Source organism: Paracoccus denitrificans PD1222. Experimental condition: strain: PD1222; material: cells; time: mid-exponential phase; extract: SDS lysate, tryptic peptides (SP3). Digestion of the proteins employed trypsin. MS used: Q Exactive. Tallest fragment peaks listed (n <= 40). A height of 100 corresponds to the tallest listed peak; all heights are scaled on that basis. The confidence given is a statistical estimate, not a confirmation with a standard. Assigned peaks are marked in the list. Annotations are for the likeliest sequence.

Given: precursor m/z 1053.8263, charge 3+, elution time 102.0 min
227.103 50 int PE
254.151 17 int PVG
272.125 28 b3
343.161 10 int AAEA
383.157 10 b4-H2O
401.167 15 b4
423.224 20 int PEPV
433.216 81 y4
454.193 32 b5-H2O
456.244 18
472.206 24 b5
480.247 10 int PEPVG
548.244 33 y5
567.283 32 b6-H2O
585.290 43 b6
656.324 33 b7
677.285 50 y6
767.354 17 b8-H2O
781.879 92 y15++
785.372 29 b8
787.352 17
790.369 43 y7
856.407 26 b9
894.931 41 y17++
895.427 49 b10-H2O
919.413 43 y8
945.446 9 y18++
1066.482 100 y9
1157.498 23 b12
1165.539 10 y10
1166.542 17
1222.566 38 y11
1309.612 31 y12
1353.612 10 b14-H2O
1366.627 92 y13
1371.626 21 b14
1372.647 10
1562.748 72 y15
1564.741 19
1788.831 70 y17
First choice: EAAEALAEAGEDLTPEPVGSGVFEIEDGSNR
Confidence in the match: 0.99
PTMs: none
Chemical formula: C133H207N35O54
Monoisotopic mass: 3158.4528 Da
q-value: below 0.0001
Protein: Ribosomal protein L11 methyltransferase (prmA, A1AZP0)